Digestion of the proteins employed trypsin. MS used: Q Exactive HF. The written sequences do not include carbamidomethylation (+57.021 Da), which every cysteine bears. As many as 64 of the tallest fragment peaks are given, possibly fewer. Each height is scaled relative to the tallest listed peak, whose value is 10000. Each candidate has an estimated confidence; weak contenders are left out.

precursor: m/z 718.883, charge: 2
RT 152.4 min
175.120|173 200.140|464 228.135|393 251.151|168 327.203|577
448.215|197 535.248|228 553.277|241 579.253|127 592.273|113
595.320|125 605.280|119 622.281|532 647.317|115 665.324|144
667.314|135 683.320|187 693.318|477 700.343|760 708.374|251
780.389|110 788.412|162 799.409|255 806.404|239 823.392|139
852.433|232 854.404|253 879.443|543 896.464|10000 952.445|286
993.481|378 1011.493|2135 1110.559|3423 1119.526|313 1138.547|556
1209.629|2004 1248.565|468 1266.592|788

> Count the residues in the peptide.
Number of residues: 13.

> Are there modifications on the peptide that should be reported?
No, none to report.

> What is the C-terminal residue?
Residue: arginine (R).

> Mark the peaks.
175.120 -> y1, 200.140 -> a2, 228.135 -> b2, 327.203 -> b3, 553.277 -> y5, 683.320 -> y6-NH3, 700.343 -> y6, 799.409 -> y7, 879.443 -> y8-NH3, 896.464 -> y8, 993.481 -> y9-H2O, 1011.493 -> y9, 1110.559 -> y10, 1209.629 -> y11

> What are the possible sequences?
#1 NLVVDPVFGTYGR, high, 99%